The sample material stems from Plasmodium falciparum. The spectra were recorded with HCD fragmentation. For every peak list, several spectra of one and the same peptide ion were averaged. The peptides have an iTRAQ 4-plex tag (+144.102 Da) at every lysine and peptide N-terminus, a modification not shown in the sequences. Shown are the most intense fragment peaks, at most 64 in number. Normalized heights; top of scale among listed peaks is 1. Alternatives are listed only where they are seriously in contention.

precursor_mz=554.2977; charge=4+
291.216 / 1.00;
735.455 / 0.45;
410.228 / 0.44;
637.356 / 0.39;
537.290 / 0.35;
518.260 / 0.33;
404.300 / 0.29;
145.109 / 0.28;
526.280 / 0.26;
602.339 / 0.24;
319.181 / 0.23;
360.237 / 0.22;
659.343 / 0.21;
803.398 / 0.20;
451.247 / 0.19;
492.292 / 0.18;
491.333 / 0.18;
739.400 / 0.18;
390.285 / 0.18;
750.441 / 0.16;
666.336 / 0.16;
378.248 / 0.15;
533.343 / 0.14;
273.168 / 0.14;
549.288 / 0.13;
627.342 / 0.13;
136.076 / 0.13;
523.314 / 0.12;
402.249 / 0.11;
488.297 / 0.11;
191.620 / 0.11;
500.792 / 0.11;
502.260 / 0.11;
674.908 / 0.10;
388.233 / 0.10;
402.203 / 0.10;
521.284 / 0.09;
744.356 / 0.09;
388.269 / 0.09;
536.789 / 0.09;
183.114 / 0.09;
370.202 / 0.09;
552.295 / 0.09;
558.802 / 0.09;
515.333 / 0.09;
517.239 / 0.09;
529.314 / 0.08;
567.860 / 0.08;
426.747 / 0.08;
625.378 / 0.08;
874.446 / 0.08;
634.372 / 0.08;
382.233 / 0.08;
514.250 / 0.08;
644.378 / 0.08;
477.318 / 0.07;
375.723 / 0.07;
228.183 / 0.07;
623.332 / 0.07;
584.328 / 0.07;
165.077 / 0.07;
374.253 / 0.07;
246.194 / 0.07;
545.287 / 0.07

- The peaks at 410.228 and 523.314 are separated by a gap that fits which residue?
  Measured gap 113.086 versus residue mass 113.084: a match to leucine or isoleucine (L/I).

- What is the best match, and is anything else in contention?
  QHLNLFSNITVHNNM[+15.9949]K (prob. 0.99)

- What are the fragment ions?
  145.109 = intact tag | 273.168 = b1 | 291.216 = y1 | 319.181 = b4^2 | 370.202 = y5-CH4SO^2 | 374.253 = y2-CH4SO | 375.723 = b5^2 | 382.233 = a2 | 402.203 = y5^2 | 410.228 = b2 | 488.297 = y3-CH4SO | 502.260 = y7^2 | 523.314 = b3 | 552.295 = y3 | 558.802 = y8^2 | 602.339 = y4-CH4SO | 627.342 = y10-CH4SO^2 | 637.356 = b4 | 659.343 = y10^2 | 666.336 = y4 | 739.400 = y5-CH4SO | 750.441 = b5 | 803.398 = y5

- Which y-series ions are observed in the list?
  y1, y3, y4, y5, y7, y8 and y10.

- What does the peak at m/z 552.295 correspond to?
  m/z: 552.295 | Ion: y3 | Description: the last 3 residues (NMK), charge 1+

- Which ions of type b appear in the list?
  b1, b2, b3, b4 and b5.